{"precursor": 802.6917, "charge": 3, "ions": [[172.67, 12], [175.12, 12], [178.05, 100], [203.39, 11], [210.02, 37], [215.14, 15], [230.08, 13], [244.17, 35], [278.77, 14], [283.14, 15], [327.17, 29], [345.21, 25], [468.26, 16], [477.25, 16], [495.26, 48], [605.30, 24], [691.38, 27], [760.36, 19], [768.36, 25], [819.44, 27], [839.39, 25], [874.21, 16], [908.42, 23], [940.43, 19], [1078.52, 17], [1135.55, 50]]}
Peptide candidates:
1. APGTPAPVQEENDC(cam)TAYMETPK, 90%
Mods: carbamidomethylation on C14
Theoretical neutral mass: 2405.0515 Da
Error: +0.7 ppm
Bonds covered: 9 of 21
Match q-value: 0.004
From protein: Proliferation marker protein Ki-67 (Mki67, E9PVX6)
Residues: 1397-1418
Order taken from the database: A1-T4, P5-A6, P7-V8, E10-T15, M18-E19, P21-K22
Ion assignments:
  230.08 internal ND
  244.17 y2
  327.17 b4
  345.21 y3
  477.25 b6-H2O
  495.26 b6
  605.30 y5
  691.38 b8
  768.36 y6
  819.44 b9
  839.39 y7

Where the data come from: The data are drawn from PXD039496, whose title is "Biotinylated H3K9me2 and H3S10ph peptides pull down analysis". The sample derives from Mus musculus. Sample details: strain: EGFP-SSC cell line; material: spermatogonial stem cell lysate; treatment: H3S10ph peptide bait; time: 48 h differentiation co-culture; extract: biotin-streptavidin peptide pull-down, on-bead digest. The digesting enzyme was trypsin. Recorded on Orbitrap Fusion Lumos. Note that fragments of known charge are reported as if singly charged.